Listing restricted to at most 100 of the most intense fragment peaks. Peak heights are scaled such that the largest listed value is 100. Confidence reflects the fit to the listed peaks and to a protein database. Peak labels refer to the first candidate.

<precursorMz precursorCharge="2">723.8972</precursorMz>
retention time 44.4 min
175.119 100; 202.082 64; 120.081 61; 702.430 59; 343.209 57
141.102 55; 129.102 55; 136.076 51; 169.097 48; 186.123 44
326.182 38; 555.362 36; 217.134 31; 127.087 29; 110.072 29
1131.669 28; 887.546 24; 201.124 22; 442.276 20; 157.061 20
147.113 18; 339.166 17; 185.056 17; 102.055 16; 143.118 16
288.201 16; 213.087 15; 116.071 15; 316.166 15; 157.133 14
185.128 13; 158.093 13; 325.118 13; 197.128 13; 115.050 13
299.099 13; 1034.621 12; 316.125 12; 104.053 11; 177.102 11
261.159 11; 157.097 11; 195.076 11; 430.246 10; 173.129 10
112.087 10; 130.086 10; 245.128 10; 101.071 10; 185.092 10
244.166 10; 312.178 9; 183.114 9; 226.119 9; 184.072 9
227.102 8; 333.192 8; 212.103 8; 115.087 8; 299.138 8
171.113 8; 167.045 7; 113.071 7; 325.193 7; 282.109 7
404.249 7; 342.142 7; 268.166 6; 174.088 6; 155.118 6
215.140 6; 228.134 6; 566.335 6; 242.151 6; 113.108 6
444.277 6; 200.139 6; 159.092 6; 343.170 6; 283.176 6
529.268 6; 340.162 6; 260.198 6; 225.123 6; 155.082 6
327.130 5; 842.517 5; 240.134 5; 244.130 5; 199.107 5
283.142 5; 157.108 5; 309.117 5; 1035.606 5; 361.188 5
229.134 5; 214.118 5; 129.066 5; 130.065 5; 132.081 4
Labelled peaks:
mz,ion
175.12,y1
343.21,y3
442.28,y4
555.36,y5
702.43,y6
887.55,y7
444.28,y7++
1034.62,y8
1131.67,y9
566.34,y9++
202.08,b2
316.13,b3
157.11,y1-H2O
158.09,y1-NH3
326.18,y3-NH3
184.07,b2-H2O
185.06,b2-NH3
299.10,b3-NH3
174.09,a2
268.17,VPA internal
430.25,PFK[+57.0215] internal
112.09,imm R-NH3
120.08,imm F
Candidates:
- SNNPFK[+57.0215]FLVPAR 90%
Modified residues: carbamidomethylation on K6 | Calculated mass: 1445.7779 Da | Precursor mass error: +1.3 ppm | Intensity explained: 39% | Cleavages seen: 9 of 11 | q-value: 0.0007 | Measured neutral mass: 1445.780 Da | Stretches of unproven order: S1-N2, P10-A11

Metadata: The protease used was trypsin. The peptide ions were fragmented by HCD.